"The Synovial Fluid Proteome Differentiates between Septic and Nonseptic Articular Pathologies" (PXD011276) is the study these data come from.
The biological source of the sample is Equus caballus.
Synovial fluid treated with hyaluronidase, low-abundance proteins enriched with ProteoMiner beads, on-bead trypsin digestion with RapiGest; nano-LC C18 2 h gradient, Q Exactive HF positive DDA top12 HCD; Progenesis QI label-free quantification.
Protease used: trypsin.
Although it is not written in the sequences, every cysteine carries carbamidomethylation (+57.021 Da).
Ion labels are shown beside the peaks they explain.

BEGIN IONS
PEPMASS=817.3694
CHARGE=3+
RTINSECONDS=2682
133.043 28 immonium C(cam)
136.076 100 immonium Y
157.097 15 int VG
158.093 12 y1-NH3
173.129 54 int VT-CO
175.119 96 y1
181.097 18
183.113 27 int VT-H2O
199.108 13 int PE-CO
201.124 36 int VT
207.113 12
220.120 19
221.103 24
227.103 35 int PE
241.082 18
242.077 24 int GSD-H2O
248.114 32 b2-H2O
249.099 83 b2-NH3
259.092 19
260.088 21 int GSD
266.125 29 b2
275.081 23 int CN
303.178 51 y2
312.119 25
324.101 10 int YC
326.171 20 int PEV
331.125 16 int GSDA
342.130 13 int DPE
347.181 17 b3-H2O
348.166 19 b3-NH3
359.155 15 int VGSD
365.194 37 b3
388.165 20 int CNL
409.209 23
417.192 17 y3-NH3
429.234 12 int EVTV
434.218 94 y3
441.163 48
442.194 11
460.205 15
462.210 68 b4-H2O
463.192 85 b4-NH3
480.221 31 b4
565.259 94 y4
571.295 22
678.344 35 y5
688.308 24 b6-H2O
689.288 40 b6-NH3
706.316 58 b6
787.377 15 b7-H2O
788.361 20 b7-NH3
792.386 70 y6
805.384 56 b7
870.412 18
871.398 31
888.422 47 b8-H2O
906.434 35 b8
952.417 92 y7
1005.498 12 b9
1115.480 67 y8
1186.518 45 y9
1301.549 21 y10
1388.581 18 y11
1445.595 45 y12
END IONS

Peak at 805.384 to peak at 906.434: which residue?
Taking the difference yields 101.050, in agreement with threonine (T), residue mass 101.048.

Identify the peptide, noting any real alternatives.
- QHVDPEVTVGSDAYCNLMMQR (0.99)

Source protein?
Ribonuclease 4 (RNASE4, F7ATC2), residues 39 to 59.

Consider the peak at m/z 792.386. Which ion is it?
The annotation at m/z 792.386 is y6, which stands for the last 6 residues (NLMMQR), charge 1+.

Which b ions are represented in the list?
b2, b3, b4, b6, b7, b8 and b9.

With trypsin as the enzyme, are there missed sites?
Count: 0.